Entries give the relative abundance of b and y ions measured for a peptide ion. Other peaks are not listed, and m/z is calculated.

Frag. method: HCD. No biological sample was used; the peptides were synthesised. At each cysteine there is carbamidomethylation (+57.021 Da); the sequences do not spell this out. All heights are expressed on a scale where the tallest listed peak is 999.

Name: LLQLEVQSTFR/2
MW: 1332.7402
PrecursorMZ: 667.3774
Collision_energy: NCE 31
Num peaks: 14
175.1190 238 y1
227.1754 303 b2
322.1874 116 y2
355.2340 439 b3
423.2350 123 y3
468.3181 38 b4
510.2671 360 y4
554.2933 50 y9²⁺
638.3256 492 y5
737.3940 613 y6
866.4366 927 y7
979.5208 999 y8
1107.5793 604 y9
1220.6633 44 y10

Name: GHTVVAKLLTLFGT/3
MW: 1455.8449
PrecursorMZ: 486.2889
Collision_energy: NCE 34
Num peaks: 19
120.0655 589 y1
177.0870 354 y2
195.0876 999 b2
296.1353 414 b3
324.1554 55 y3
347.2057 26 b7²⁺
395.2037 212 b4
403.7478 132 b8²⁺
460.2898 71 b9²⁺
494.2722 263 b5
510.8137 83 b10²⁺
565.3093 255 b6
567.3557 39 b11²⁺
631.8896 9 y12²⁺
693.4042 55 b7
806.4883 70 b8
919.5724 26 b9
1020.6201 24 b10
1133.7041 11 b11

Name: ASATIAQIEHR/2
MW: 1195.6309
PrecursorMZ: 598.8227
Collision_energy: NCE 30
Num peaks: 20
159.0764 62 b2
175.1190 101 y1
230.1135 32 b3
312.1779 152 y2
331.1612 199 b4
377.2037 66 y6²⁺
433.7458 81 y7²⁺
441.2205 125 y3
444.2453 49 b5
484.2696 150 y8²⁺
515.2824 11 b6
519.7881 150 y9²⁺
554.3045 192 y4
563.3042 125 y10²⁺
682.3631 302 y5
753.4002 999 y6
866.4843 361 y7
967.5320 208 y8
1022.5266 10 b10
1038.5691 71 y9

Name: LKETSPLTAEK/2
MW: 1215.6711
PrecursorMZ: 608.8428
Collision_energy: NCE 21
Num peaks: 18
147.1128 64 y1
242.1863 581 b2
276.1554 17 y2
347.1925 25 y3
371.2289 178 b3
448.2402 25 y4
472.2766 58 b4
488.2533 45 y9²⁺
552.3008 368 y10²⁺
559.3086 93 b5
658.3770 166 y6
745.4091 129 y7
769.4454 19 b7
846.4567 293 y8
870.4931 25 b8
941.5302 16 b9
975.4993 999 y9
1070.5729 45 b10

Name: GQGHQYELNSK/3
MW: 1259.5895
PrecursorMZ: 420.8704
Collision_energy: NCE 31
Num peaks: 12
147.1128 505 y1
186.0873 333 b2
234.1448 999 y2
348.1878 866 y3
380.1677 38 b4
461.2718 979 y4
509.7513 230 y8²⁺
538.2620 330 y9²⁺
590.3144 567 y5
671.2896 84 b6
753.3777 576 y6
881.4363 404 y7

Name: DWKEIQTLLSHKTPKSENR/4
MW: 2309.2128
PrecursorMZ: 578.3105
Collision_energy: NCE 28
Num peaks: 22
175.1190 488 y1
302.1135 177 b2
365.6957 73 y6²⁺
395.2108 154 y10³⁺
400.7005 66 b6²⁺
432.9055 194 y11³⁺
451.2243 132 b7²⁺
470.6002 114 y12³⁺
480.2671 137 y8²⁺
504.2827 98 y13³⁺
505.2365 118 y4
548.7965 224 y9²⁺
559.9702 119 b14³⁺
592.3126 732 y10²⁺
627.6778 272 y16³⁺
648.8546 999 y11²⁺
670.3761 726 y17³⁺
672.3351 127 b5
705.3966 296 y12²⁺
730.3842 115 y6
732.4026 182 y18³⁺
755.9205 386 y13²⁺

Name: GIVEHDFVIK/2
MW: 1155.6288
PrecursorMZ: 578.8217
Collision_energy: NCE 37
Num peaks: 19
147.1128 999 y1
171.1128 847 b2
260.1969 529 y2
270.1812 240 b3
359.2653 105 y3
379.7134 373 y6²⁺
399.2238 30 b4
444.2347 77 y7²⁺
493.7689 196 y8²⁺
506.3337 349 y4
536.2827 125 b5
621.3607 341 y5
651.3097 445 b6
758.4196 459 y6
798.3781 632 b7
887.4622 360 y7
897.4465 354 b8
986.5306 257 y8
1010.5306 31 b9

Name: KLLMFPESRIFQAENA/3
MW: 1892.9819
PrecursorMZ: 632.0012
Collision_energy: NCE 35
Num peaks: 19
204.0979 999 y2
242.1863 274 b2
333.1405 39 y3
355.2704 373 b3
404.1776 28 y4
486.3109 499 b4
551.8075 223 b9²⁺
608.3495 246 b10²⁺
633.3793 891 b5
681.8837 541 b11²⁺
745.9130 913 b12²⁺
781.4316 570 b13²⁺
845.9529 422 b14²⁺
859.4746 201 b7
883.4507 54 y15²⁺
902.9744 37 b15²⁺
946.5067 49 b8
1215.6918 33 b10
1362.7603 40 b11

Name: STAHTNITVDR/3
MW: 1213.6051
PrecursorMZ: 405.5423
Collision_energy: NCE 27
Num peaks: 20
175.1190 338 y1
189.0870 96 b2
195.1108 21 y3²⁺
245.6346 49 y4²⁺
290.1459 226 y2
306.6404 45 b6²⁺
363.1825 13 b7²⁺
389.2143 670 y3
397.1830 61 b4
413.7063 32 b8²⁺
478.2514 110 y8²⁺
490.2620 999 y4
498.2307 69 b5
513.7700 99 y9²⁺
564.2938 80 y10²⁺
603.3461 70 y5
612.2736 394 b6
717.3890 76 y6
725.3577 115 b7
818.4366 188 y7

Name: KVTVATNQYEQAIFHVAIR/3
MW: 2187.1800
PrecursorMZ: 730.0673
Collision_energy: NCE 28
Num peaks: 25
175.1190 380 y1
228.1707 404 b2
329.2183 124 b3
359.2401 332 y3
371.7216 180 y6²⁺
428.2867 283 b4
458.3085 324 y4
499.3239 140 b5
527.8115 130 y9²⁺
567.7931 134 b10²⁺
595.3674 452 y5
631.8224 210 b11²⁺
667.3409 226 b12²⁺
742.4359 814 y6
794.9152 169 y13²⁺
842.4730 421 b8
845.4390 365 y14²⁺
855.5200 451 y7
880.9576 643 y15²⁺
930.4918 304 y16²⁺
981.0156 999 y17²⁺
1030.5498 404 y18²⁺
1054.6156 225 y9
1134.5790 178 b10
1183.6582 196 y10

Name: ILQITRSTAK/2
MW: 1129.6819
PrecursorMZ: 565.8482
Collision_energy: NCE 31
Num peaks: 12
147.1128 459 y1
218.1499 118 y2
227.1754 312 b2
355.2340 217 b3
452.7642 632 y8²⁺
509.3062 643 y9²⁺
562.3307 33 y5
663.3784 275 y6
776.4625 570 y7
904.5211 999 y8
913.5466 44 b8
1017.6051 134 y9

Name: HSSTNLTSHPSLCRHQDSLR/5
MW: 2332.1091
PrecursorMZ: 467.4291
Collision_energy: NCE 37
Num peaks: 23
175.1190 173 y1
207.0926 76 b4²⁺
225.0982 420 b2
288.2030 21 y2
312.1302 63 b3
375.2350 273 y3
413.1779 100 b4
456.2439 24 y7²⁺
456.8982 72 y11³⁺
490.2620 53 y4
502.5845 52 y12³⁺
527.2208 184 b5
536.2593 46 y8²⁺
592.8013 62 y9²⁺
618.3206 42 y5
636.3173 192 y10²⁺
640.3049 19 b6
684.8437 999 y11²⁺
753.3732 47 y12²⁺
755.3795 71 y6
796.8892 56 y13²⁺
847.4130 17 y14²⁺
1098.5323 15 y19²⁺

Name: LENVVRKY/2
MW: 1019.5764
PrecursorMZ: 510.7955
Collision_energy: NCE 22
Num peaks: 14
182.0812 272 y1
243.1339 715 b2
310.1761 101 y2
357.1768 211 b3
389.7321 647 y6²⁺
420.2585 161 b7²⁺
454.2534 338 y7²⁺
456.2453 124 b4
466.2773 212 y3
565.3456 566 y4
664.4141 140 y5
711.4148 81 b6
778.4570 999 y6
907.4996 150 y7

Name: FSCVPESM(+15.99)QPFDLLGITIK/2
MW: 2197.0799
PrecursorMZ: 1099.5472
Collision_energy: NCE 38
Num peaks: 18
147.1128 470 y1
235.1077 533 b2
260.1969 328 y2
361.2445 817 y3
395.1384 942 b3
474.3286 152 y4
494.2068 90 b4
531.3501 925 y5
644.4341 375 y6
757.5182 530 y7
852.9475 57 y15²⁺
872.5452 193 y8
1019.6136 80 y9
1116.6664 999 y10
1244.7249 49 y11
1391.7603 21 y12
1478.7924 61 y13
1704.8877 63 y15